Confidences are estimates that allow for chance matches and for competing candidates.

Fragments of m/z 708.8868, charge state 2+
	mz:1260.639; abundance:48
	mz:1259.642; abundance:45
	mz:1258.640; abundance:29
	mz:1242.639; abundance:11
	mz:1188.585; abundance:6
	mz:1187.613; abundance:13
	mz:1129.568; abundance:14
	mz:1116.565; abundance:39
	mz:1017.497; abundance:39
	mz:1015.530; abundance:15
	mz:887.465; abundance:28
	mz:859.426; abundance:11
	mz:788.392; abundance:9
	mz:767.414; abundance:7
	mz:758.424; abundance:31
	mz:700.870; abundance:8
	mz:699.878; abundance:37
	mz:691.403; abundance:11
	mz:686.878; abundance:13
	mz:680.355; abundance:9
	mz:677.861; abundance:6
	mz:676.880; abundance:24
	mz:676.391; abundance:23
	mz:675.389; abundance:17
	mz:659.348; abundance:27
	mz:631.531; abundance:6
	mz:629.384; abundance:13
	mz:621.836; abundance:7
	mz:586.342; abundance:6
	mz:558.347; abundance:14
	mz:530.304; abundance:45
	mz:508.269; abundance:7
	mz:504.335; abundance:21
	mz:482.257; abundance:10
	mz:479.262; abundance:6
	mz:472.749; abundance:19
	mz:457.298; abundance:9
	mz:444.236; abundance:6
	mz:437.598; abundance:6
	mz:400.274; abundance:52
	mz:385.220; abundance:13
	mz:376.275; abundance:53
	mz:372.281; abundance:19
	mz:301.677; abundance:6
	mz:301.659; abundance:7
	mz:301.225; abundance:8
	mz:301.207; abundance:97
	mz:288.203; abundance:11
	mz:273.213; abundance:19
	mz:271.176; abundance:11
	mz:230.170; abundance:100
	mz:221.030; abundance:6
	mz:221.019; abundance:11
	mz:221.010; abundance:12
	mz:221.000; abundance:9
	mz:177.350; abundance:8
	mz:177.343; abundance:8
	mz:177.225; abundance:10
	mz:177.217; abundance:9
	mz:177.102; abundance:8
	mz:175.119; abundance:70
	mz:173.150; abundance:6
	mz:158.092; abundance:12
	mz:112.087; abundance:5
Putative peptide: [+229.1629]-AVGTAEEGANLR, probability 99%
Elemental formula: C56[13C]4H102N17[15N]O21 | Monoisotopic mass: 1415.7571 Da | Backbone bonds with an ion: 10 of 11 | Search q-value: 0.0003 | Source protein: Alanine racemase (alr, A0ABX6NIQ9) | Location: 69-80 | Species: Oceanidesulfovibrio marinus | Precursor neutral mass: 1415.759 Da | Cleavage: one end was not made by the enzyme | Stretches of unproven order: G8-A9
Peaks accounted for:
- immonium R-NH3, 112.087
- y1-NH3, 158.092
- y1, 175.119
- whole tag, 230.170
- y2-NH3, 271.176
- a1, 273.213
- y2, 288.203
- b1, 301.207
- a2, 372.281
- y3-NH3, 385.220
- b2, 400.274
- b3, 457.298
- y5, 530.304
- b4, 558.347
- b5, 629.384
- y6, 659.348
- precursor-H2O++, 699.878
- b6, 758.424
- y7, 788.392
- y8, 859.426
- b7, 887.465
- b9, 1015.530
- y10, 1017.497
- y11, 1116.565
- b10, 1129.568

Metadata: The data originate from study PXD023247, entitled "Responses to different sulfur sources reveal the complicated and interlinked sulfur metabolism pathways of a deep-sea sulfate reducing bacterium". The sample material stems from Oceanidesulfovibrio marinus. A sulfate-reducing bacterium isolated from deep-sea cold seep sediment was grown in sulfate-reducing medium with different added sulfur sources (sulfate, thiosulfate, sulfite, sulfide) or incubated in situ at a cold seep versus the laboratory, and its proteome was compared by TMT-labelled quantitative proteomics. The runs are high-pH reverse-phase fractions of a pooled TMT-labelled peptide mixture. Recorded for this sample: run type: fraction series; strain: CS1; material: cells. Proteins were proteolysed with trypsin. MS2 spectra: HCD, acquired on Q Exactive Plus.